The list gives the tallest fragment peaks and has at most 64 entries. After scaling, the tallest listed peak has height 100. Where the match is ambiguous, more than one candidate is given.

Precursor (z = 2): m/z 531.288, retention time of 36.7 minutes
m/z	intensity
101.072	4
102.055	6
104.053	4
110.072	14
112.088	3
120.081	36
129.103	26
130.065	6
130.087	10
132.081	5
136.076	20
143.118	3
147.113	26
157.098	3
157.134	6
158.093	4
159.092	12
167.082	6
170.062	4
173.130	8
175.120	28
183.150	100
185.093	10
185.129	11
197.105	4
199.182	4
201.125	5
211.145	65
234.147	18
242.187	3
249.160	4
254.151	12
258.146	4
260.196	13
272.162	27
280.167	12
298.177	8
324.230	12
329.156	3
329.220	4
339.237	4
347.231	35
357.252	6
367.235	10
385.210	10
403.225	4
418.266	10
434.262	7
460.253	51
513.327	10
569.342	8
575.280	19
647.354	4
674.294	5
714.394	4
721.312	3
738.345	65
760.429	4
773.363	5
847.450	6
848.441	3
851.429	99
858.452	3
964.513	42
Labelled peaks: 102.06 imm(E), 112.09 imm(R-NH3), 129.10 GV-CO internal, 136.08 imm(Y), 157.10 GV internal, 158.09 y1-NH3, 175.12 y1, 183.15 a2, 211.15 b2, 324.23 b3, 460.25 y4, 575.28 y5, 721.31 y6-NH3, 738.35 y6, 851.43 y7, 964.51 y8
Plausible peptides:
* PLLYDGVER (99%)
Calculated monoisotopic mass: 1060.5553 Da; Organism: Saccharomyces cerevisiae; Observed mass: 1060.561 Da; Residues whose order the peaks leave open: G6-E8

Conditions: The sample material stems from Saccharomyces cerevisiae. Conditions of this sample: material: mitochondria; genotype: wild type; method: Orbitrap Exploris 480, DDA positive mode. Protease used: trypsin. Fragmentation mode: HCD.